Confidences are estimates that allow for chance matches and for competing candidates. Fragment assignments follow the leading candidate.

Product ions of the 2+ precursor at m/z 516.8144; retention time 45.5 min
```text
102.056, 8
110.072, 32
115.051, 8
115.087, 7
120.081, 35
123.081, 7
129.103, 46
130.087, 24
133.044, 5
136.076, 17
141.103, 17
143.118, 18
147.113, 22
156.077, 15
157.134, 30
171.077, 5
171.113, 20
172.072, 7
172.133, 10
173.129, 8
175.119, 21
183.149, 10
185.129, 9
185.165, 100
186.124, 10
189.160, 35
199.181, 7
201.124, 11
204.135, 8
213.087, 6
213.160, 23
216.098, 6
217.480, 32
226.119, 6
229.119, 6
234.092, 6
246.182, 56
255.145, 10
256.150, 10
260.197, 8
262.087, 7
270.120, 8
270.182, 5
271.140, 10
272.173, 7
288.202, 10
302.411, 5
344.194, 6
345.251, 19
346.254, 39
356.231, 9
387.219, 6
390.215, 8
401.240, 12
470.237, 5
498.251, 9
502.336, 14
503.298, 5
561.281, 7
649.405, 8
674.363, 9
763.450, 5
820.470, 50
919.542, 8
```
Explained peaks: 147.113 [y1 +K], 260.197 [y2 +L], 502.336 [y3 +K(gg)], 649.405 [y4 +F], 763.450 [y5 +N], 820.470 [y6 +G], 919.542 [y7 +V], 213.160 [b2 +LV], 270.182 [b3 +G], 387.219 [b6++ +NFK(gg)], 129.103 [y1-H2O], 130.087 [y1-NH3], 185.165 [a2], 271.140 [internal VGN], 503.298 [internal FK(gg)L], 561.281 [internal GNFK(gg)], 120.081 [F immonium]
Best hit: LVGNFK(gg)LK
Confidence: near certain
Could also be: none
Formula: C48H81N13O12
Precursor error: +1.4 ppm
Explained intensity: 38%
Cleavages seen: 7 of 7
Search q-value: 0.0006
From protein: Leucine-rich repeat-containing G-protein coupled receptor 4 (LGR4, Q9BXB1)
Residues: 441-448
Species: Homo sapiens
Measured neutral mass: 1031.614 Da
Order not shown by the fragments: none

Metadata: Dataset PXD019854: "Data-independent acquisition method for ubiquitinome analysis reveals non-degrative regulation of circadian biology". Source organism: Homo sapiens. Experimental condition: strain: U2OS; material: cells; treatment: MG132 (proteasome inhibitor); dose: 10 µM; time: 4 h; medium: DMEM with 10% fetal bovine serum; extract: diGly (K-ε-GG) antibody enrichment; fraction: pool P1. Protease used: trypsin. MS/MS on Q Exactive, fragmentation by HCD.